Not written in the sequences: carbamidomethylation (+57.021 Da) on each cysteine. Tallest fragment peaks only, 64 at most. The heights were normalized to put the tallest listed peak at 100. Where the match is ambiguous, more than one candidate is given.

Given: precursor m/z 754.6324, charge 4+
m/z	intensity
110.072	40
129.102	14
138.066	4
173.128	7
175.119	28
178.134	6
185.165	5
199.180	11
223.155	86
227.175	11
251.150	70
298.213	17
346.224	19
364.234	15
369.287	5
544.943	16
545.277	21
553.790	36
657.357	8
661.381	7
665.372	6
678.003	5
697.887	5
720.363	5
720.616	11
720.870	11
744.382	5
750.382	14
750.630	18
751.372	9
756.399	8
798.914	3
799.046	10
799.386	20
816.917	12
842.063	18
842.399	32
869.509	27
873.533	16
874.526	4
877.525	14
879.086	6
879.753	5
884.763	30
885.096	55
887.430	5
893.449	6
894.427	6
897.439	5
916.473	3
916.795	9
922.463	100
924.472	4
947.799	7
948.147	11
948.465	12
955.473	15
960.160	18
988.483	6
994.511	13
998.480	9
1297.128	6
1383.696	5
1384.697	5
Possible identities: {"HIIKEYAENIGDGRSPEFRENEQKR": 0.90}
Mass error: +1.5 ppm
What each peak is:
110.072	H immonium
175.119	y1
199.180	internal-II-CO
223.155	a2
227.175	internal-II
251.150	b2
346.224	b3-H2O
364.234	b3
544.943	y13^3
545.277	y8-NH3^2
553.790	y8^2
678.003	y17^3
720.363	y24^4
720.616	y24^4+i
720.870	b13^2
750.382	precursor-NH3^4
750.630	precursor-NH3^4+i
798.914	b14^2
799.046	y20^3
799.386	y20^3+i
816.917	y13^2
842.063	y21^3
842.399	y21^3+i
884.763	y22^3
885.096	y22^3+i
894.427	y15-NH3^2
922.463	y23^3
947.799	b24^3
955.473	b17^2
960.160	y24^3
1383.696	b12
1384.697	b12+i

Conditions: The sample was sourced from Homo sapiens. Experimental condition: extract: whole proteome; method: triplex SILAC (light/medium/heavy), basic reversed-phase fractionation, Q Exactive; silac mix: light DMSO, medium lenalidomide 1 uM, heavy lenalidomide 10 uM; fraction: 03. Enzyme used for proteolysis: trypsin. MS/MS fragmentation: HCD.